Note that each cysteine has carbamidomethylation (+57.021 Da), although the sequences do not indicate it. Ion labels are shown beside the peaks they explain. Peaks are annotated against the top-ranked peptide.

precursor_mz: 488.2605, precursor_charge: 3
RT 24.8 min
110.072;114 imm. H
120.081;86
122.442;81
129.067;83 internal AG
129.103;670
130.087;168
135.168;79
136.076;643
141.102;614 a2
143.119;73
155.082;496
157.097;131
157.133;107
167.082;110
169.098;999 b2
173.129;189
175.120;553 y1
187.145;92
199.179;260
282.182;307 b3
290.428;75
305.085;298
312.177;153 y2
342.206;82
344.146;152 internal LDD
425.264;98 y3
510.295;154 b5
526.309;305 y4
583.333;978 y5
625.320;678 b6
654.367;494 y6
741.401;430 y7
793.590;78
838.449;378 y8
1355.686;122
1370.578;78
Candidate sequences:
* PAILDDPSAGTIHR, 99%
Formula: C63H103N19O21
Calculated monoisotopic mass: 1461.7576 Da
Bond coverage: 11 of 13
From protein: N-acetyltransferase domain-containing protein (SMACR_06064, A0A8S8ZG32)
Residues: 2-15
Taxon: Sordaria macrospora
Precursor neutral mass: 1461.760 Da
Stretches of unproven order: P1-A2, L4-D5

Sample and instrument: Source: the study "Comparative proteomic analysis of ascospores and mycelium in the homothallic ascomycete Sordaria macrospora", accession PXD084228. This one is from Sordaria macrospora. Sample details: genotype: wild type; medium: SWG medium. The peptides result from digestion with trypsin. Data were collected with HCD fragmentation on Q Exactive HF.